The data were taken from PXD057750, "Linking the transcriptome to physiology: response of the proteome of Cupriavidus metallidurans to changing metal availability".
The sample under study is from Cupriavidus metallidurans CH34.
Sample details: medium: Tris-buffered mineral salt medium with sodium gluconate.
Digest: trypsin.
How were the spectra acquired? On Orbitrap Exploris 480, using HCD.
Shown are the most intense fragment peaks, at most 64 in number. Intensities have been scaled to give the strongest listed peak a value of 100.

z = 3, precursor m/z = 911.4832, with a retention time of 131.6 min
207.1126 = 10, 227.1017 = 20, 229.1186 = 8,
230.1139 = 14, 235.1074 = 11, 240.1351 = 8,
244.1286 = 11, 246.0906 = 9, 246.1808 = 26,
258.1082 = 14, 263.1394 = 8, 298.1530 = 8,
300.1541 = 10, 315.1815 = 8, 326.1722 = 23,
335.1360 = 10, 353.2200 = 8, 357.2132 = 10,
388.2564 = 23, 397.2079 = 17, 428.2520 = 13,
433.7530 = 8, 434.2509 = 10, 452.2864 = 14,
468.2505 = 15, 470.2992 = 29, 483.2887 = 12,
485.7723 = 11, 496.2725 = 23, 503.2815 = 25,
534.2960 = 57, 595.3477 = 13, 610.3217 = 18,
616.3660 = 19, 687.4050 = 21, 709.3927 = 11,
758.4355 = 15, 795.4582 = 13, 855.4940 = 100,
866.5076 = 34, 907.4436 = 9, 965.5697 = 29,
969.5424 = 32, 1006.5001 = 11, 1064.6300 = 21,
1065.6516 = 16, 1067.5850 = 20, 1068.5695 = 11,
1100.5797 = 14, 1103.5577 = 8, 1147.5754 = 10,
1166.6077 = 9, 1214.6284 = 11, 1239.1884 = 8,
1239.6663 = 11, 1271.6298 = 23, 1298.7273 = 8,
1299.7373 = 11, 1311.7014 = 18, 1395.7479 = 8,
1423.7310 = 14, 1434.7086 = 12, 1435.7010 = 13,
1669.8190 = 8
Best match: IDKLPEVAVVYAYGNMNPAAIDAAVK
Posterior probability: 99%
Lower-ranked matches: none
Theoretical neutral mass: 2731.4255 Da; Cleavages seen: 19 of 25; Source protein: Periplasmic L-asparaginase II (ansB, Q1LN10); Position in protein: 257-282; Observed mass: 2731.428 Da; Residues the ladder does not order: I1-D2, P5-V7, Y11-A12, V25-K26
Ion assignments:
m/z 855.49: y9
m/z 866.51: b8
m/z 969.54: y10
m/z 470.30: b4
m/z 965.57: b9
m/z 246.18: y2
m/z 503.28: y5
m/z 388.26: y4
m/z 326.17: PEV internal
m/z 1271.63: y13
m/z 687.41: y7
m/z 1064.63: b10
m/z 227.10: PE internal
m/z 616.37: y6
m/z 397.21: PEVA internal
m/z 758.44: y8
m/z 452.29: b4-H2O
m/z 258.11: DAA internal
m/z 1100.58: y11
m/z 595.35: PEVAVV internal
m/z 1435.70: y14 M+1
m/z 428.25: y9(2+)
m/z 795.46: b7
m/z 483.29: b9(2+)
m/z 1434.71: y14
m/z 235.11: YA internal
m/z 1214.63: y12
m/z 1299.74: b12 M+1
m/z 244.13: DK internal
m/z 335.14: YGN internal
m/z 300.15: EVA internal
m/z 207.11: YA-CO internal
m/z 357.21: b3
m/z 246.09: NM internal
m/z 263.14: VY internal
m/z 433.75: b8(2+)
m/z 229.12: b2
m/z 240.14: PAA internal
m/z 353.22: PAAI internal
m/z 1298.73: b12